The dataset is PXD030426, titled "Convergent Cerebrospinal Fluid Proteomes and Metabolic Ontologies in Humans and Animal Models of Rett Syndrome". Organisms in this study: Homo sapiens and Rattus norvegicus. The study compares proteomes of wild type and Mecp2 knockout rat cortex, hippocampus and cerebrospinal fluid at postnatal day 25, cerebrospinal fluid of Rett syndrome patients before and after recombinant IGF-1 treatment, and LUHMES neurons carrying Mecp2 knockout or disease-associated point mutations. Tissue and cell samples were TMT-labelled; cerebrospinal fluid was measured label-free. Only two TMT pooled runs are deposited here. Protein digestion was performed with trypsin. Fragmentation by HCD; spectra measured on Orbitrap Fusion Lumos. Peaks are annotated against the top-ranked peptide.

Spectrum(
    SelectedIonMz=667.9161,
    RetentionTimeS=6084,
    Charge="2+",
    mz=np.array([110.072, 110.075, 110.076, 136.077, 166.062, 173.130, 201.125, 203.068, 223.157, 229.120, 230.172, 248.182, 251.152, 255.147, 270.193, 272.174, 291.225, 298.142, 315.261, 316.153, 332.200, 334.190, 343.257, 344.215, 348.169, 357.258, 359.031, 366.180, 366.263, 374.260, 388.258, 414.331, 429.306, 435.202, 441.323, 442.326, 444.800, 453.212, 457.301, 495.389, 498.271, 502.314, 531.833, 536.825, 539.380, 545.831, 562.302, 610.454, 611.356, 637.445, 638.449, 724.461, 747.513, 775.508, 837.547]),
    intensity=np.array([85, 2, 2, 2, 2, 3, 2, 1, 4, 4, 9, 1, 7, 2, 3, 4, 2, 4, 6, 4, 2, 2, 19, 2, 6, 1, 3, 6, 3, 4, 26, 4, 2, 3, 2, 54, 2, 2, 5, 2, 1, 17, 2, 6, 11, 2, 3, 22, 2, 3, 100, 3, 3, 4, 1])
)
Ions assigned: [(343.257, "b1 +(tmt)-L"), (442.326, "b2 +V"), (539.380, "b3 +P"), (638.449, "b4 +V"), (775.508, "b5 +H"), (388.258, "b5++"), (444.800, "b6++ +L"), (502.314, "b7++ +D"), (545.831, "b8++ +S"), (536.825, "b8-H2O++"), (315.261, "a1"), (414.331, "a2"), (610.454, "a4"), (747.513, "a5"), (173.130, "int(SI-CO)"), (201.125, "int(SI)"), (203.068, "int(DS)"), (223.157, "int(HL-CO)"), (229.120, "int(LD)"), (251.152, "int(HL)"), (298.142, "int(LDS-H2O)"), (316.153, "int(LDS)"), (334.190, "int(PVH)"), (366.180, "int(HLD)"), (453.212, "int(HLDS)"), (562.302, "int(PVHLD)"), (110.072, "imm H"), (230.172, "tag ion")]
Possible sequences:
  (tmt)-LVPVHLDSIL [0.98]
Elemental formula: C60[13C]4H108N13[15N]O16
Theoretical neutral mass: 1333.8172 Da
Precursor mass error: +0.3 ppm
Backbone bonds with an ion: 8 of 9
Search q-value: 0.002
Protein: Ribonuclease K6 (RNASE6, Q93091)
Protein positions: 141-150
Measured neutral mass: 1333.818 Da
Order not shown by the fragments: none